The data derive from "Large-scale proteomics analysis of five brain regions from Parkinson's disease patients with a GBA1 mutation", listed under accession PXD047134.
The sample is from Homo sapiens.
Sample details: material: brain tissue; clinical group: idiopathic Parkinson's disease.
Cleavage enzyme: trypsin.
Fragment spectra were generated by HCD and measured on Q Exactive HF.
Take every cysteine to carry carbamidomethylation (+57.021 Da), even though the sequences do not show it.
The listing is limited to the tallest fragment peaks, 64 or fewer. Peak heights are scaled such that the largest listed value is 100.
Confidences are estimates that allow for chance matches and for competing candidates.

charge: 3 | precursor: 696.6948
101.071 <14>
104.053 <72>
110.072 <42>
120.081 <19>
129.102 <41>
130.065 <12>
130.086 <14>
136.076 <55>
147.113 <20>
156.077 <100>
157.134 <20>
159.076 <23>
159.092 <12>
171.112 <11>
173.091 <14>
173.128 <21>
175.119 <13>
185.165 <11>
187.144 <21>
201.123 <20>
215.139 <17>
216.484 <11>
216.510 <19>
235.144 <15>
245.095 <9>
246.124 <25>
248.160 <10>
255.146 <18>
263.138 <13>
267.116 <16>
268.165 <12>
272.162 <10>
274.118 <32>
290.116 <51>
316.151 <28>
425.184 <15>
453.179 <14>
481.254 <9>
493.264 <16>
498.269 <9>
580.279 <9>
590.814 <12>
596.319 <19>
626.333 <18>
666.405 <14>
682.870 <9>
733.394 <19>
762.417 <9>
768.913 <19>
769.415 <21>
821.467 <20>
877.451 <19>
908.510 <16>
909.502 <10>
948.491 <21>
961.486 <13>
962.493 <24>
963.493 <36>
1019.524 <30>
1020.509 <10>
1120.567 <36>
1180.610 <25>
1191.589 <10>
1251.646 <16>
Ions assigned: 101.071 imm Q, 104.053 imm M, 110.072 imm H, 136.076 imm Y, 156.077 y1, 159.076 b2, 171.112 internal-VA, 173.091 internal-AT, 187.144 internal-TL-CO, 215.139 internal-TL, 235.144 internal-YV-CO, 255.146 y2, 263.138 internal-YV, 272.162 internal-VAT, 290.116 b3, 425.184 a4, 453.179 b4, 590.814 y11²⁺, 596.319 y5, 626.333 y12²⁺, 682.870 y13²⁺, 733.394 y14²⁺, 768.913 y15²⁺, 769.415 y15²⁺ 13C, 821.467 y7, 908.510 y8, 1019.524 y9-NH3, 1180.610 y11, 1251.646 y12
Best candidate: TGMYVATLAGSQSPKPLMVH 99%
Mods: none | Formula: C92H150N24O27S2 | Theoretical neutral mass: 2087.0544 Da | Error: +3.9 ppm | Bond coverage: 13 of 19 | Protein match: Sodium-dependent proline transporter (SLC6A7, Q99884) | Protein's organism: Homo sapiens | Neutral mass: 2087.063 Da | Specificity: one end was not made by the enzyme | Order not shown by the fragments: T1-G2, G10-Q12, P14-K15, P16-M18